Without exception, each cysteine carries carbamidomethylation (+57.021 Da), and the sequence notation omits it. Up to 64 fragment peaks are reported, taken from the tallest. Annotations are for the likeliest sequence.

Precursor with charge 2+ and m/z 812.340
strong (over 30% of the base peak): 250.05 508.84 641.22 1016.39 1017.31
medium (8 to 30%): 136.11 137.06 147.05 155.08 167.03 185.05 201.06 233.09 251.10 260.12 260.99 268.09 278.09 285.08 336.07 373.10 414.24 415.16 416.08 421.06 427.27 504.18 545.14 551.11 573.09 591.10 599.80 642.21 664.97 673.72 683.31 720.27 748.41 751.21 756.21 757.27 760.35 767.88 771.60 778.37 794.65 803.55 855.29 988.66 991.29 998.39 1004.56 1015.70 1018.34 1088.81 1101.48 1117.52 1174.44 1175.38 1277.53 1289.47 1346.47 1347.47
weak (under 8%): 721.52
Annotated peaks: 185.05 = y1 | 373.10 = y3 | 504.18 = y4 | 641.22 = y5 | 756.21 = y6 | 1016.39 = y8 | 508.84 = y8^2+ | 1117.52 = y9 | 1174.44 = y10 | 1289.47 = y11 | 1346.47 = y12 | 673.72 = y12^2+ | 278.09 = b2 | 167.03 = y1-H2O | 998.39 = y8-H2O | 260.12 = b2-H2O | 260.99 = b2-NH3 | 591.10 = b6-NH3 | 250.05 = a2 | 803.55 = precursor-H2O^2+ | 136.11 = Y immonium | 642.21 = y5 isotope | 757.27 = y6 isotope | 1017.31 = y8 isotope | 1175.38 = y10 isotope | 1347.47 = y12 isotope
Interpretation: NYGDGTPYDHMTSR(+10.01)
P(correct): 0.99
Formula: C61[13C]6H96N16[15N]4O25S
Matched intensity: 57%
Backbone bonds with an ion: 10 of 13
Source protein: Transcription factor 4 (TCF4, P15884)
Location: 70-83
Observed mass: 1622.665 Da

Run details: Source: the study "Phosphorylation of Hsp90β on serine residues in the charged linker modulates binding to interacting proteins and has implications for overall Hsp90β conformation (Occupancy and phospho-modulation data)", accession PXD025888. Sample from Homo sapiens. The instrument used was Orbitrap Fusion. Expect fragment mass errors of up to 0.5 m/z.